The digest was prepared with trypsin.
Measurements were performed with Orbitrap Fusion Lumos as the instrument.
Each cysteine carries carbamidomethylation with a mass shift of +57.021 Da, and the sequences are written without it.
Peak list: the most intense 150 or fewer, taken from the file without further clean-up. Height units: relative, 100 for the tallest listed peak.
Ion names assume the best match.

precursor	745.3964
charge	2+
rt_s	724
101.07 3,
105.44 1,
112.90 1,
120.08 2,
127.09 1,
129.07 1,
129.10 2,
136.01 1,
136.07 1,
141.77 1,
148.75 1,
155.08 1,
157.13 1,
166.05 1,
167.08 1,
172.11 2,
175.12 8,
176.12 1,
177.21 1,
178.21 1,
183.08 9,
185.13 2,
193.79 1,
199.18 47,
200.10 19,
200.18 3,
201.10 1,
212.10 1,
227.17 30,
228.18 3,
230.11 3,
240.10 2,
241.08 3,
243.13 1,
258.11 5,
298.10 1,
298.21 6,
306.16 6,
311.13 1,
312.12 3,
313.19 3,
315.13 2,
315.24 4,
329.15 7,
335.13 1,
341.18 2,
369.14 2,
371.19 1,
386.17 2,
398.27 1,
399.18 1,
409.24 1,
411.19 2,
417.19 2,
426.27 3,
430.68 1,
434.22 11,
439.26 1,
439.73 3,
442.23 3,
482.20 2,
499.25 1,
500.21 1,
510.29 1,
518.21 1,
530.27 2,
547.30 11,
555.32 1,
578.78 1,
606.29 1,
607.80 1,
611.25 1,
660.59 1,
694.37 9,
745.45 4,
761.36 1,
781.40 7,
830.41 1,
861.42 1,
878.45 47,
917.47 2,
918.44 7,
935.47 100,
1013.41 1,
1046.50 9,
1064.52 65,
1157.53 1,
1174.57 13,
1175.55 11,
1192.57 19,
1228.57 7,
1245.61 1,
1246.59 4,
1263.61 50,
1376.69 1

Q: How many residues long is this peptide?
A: Peptide length = 13 residues.

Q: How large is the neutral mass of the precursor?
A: The neutral mass is 1488.778 Da, from (m/z − 1.00728) × 2.

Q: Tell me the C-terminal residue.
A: It is arginine (R).

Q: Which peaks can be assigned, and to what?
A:
| m/z | ion |
|---|---|
| 175.12 | y1 |
| 306.16 | y2 |
| 434.22 | y3 |
| 547.30 | y4 |
| 694.37 | y5 |
| 781.40 | y6 |
| 878.45 | y7 |
| 439.73 | y7^2+ |
| 935.47 | y8 |
| 1064.52 | y9 |
| 1192.57 | y10 |
| 1263.61 | y11 |
| 1376.69 | y12 |
| 227.17 | b2 |
| 298.21 | b3 |
| 426.27 | b4 |
| 417.19 | y3-17 |
| 530.27 | y4-17 |
| 861.42 | y7-17 |
| 917.47 | y8-18 |
| 918.44 | y8-17 |
| 1046.50 | y9-18 |
| 1174.57 | y10-18 |
| 1175.55 | y10-17 |
| 1245.61 | y11-18 |
| 1246.59 | y11-17 |
| 409.24 | b4-17 |
| 199.18 | a2 |
| 398.27 | a4 |
| 127.09 | int GP-28 |
| 155.08 | int GP |
| 157.13 | int IA-28 |
| 172.11 | int AQ-28 |
| 185.13 | int IA |
| 200.10 | int AQ |
| 230.11 | int QE-28 |
| 240.10 | int QE-18 |
| 258.11 | int QE |
| 311.13 | int AQE-18 |
| 313.19 | int IAQ |
| 315.13 | int QEG |
| 329.15 | int AQE |
| 386.17 | int AQEG |
| 442.23 | int IAQE |
| 101.07 | imm(Q) |
| 120.08 | imm(F) |
| 176.12 | y1 M+1 |
| 200.18 | a2 M+1 |
| 201.10 | int AQ M+1 |
| 228.18 | b2 M+1 |

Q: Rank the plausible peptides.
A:
1. LIAQEGPSFLQMR, 99%

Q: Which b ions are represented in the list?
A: b2, b3 and b4.